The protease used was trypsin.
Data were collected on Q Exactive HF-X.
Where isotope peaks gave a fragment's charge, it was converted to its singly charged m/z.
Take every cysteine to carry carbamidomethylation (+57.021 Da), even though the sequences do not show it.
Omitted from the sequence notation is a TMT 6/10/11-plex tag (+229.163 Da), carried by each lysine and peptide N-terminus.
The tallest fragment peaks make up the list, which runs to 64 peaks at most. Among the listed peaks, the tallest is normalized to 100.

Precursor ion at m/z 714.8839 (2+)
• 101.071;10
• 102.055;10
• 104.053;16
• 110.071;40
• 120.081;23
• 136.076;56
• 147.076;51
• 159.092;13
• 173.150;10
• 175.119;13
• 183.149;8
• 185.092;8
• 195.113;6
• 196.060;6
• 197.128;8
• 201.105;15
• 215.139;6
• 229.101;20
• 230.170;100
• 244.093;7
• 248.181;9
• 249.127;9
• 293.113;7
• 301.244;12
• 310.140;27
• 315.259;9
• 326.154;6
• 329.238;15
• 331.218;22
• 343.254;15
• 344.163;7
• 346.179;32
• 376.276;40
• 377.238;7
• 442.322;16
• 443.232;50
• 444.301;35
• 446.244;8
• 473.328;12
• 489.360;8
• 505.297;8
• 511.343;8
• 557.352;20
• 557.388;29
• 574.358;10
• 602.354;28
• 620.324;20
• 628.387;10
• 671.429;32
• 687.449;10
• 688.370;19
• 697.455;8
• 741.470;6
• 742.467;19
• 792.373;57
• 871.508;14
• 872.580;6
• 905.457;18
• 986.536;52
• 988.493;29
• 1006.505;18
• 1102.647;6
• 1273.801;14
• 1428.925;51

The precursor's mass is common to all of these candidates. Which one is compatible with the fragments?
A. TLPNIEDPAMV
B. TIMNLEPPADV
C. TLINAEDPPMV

Choice C (TLINAEDPPMV).

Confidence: very strong
Interpreted peaks: 102.055 E immonium | 104.053 M immonium | 230.170 cleaved tag | 249.127 y2 | 310.140 internal DPP | 326.154 internal PPM | 331.218 b1 | 346.179 y3 | 443.232 y4 | 444.301 b2 | 557.388 b3 | 671.429 b4 | 742.467 b5 | 871.508 b6 | 986.536 b7